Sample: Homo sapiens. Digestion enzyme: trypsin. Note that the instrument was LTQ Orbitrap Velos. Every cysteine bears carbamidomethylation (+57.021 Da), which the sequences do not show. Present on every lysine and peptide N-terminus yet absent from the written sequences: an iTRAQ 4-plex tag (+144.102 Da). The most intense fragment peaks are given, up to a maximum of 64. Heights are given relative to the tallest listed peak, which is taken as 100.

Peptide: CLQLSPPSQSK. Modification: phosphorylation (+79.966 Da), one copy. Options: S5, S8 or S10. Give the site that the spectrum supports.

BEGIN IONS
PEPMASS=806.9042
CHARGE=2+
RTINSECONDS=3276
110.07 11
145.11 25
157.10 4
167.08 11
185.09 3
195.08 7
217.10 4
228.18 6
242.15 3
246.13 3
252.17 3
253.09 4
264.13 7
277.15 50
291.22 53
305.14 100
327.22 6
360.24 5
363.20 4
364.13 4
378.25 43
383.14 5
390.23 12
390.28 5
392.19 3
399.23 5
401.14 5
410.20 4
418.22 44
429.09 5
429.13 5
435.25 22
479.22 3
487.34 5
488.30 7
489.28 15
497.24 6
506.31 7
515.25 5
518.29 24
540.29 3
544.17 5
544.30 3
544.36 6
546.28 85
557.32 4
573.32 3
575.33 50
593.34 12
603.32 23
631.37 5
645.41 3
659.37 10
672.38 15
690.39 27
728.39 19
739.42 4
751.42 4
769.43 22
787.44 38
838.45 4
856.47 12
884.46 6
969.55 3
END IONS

The ion evidence from y4 at 593.34, y5 at 690.39 and y6 at 787.44 matches a modified S5 and not a modification on S8. What is seen for y2 at 378.25, y5 at 690.39 and y6 at 787.44 fits S5 and does not fit S10. S5 is the modified position, so the peptide reads CLQLS[Phospho]PPSQSK.

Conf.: high, 99%
Fragment ions: internal-PS-CO (157.10) | internal-PS-H2O (167.08) | internal-PS (185.09) | internal-LQ (242.15) | a1 (277.15) | y1 (291.22) | b1 (305.14) | y2-H2O (360.24) | y2 (378.25) | a2 (390.23) | internal-PPSQ (410.20) | b2 (418.22) | y3-H2O (488.30) | y3-NH3 (489.28) | internal-PPSQS (497.24) | y3 (506.31) | a3 (518.29) | b3 (546.28) | y4-H2O (575.33) | y4 (593.34) | a4 (631.37) | b4 (659.37) | y5-H2O (672.38) | y5 (690.39) | b5-H3PO4 (728.39) | y6-H2O (769.43) | y6 (787.44) | y7-H3PO4 (856.47) | y8-H3PO4 (969.55)